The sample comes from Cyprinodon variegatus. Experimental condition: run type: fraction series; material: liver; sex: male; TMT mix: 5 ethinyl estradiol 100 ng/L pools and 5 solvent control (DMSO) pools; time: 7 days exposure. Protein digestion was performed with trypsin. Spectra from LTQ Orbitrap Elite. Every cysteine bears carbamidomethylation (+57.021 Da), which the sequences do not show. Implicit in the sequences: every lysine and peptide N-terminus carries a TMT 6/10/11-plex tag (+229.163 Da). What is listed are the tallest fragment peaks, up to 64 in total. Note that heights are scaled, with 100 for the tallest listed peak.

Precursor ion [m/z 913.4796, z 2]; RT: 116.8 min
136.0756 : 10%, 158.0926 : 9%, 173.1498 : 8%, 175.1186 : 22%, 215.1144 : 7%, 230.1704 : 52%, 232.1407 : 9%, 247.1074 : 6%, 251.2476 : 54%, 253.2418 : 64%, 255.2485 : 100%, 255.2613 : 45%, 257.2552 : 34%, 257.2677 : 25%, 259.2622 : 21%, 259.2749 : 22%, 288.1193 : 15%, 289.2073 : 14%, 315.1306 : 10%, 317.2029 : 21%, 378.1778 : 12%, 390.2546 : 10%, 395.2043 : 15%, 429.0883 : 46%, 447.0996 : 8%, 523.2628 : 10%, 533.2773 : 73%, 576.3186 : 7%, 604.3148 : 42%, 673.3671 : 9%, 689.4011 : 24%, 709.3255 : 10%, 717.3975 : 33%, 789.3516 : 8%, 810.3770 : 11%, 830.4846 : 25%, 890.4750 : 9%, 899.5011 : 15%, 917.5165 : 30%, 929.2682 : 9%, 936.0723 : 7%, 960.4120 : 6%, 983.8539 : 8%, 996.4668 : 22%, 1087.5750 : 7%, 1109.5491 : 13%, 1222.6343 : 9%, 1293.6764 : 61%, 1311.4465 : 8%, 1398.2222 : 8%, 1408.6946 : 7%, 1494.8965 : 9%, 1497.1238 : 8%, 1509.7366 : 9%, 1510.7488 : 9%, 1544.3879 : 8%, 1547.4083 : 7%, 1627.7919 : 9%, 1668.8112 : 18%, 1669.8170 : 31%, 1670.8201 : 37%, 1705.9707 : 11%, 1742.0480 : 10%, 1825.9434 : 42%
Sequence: STDALLSVTGEQYGR
Posterior probability: 0.99
Also possible: none
PTMs: only the fixed ones; Calculated monoisotopic mass: 1824.9420 Da; Mass error: +1.4 ppm; Share of listed intensity explained: 50%; Neutral mass: 1824.945 Da; Order taken from the database: G10-E11
Ion assignments: 136.0756 = imm. Y; 158.0926 = y1-17; 175.1186 = y1; 215.1144 = y2-17; 230.1704 = tag ion; 232.1407 = y2; 288.1193 = int(TDA); 289.2073 = a1; 315.1306 = int(GEQ); 317.2029 = b1; 378.1778 = y3-17; 390.2546 = a2; 395.2043 = y3; 523.2628 = y4; 533.2773 = b3; 576.3186 = a4; 604.3148 = b4; 689.4011 = a5; 709.3255 = y6; 717.3975 = b5; 810.3770 = y7; 830.4846 = b6; 899.5011 = b7-18; 917.5165 = b7; 996.4668 = y9; 1109.5491 = y10; 1222.6343 = y11; 1293.6764 = y12; 1408.6946 = y13; 1509.7366 = y14; 1510.7488 = y14 iso1; 1825.9434 = prec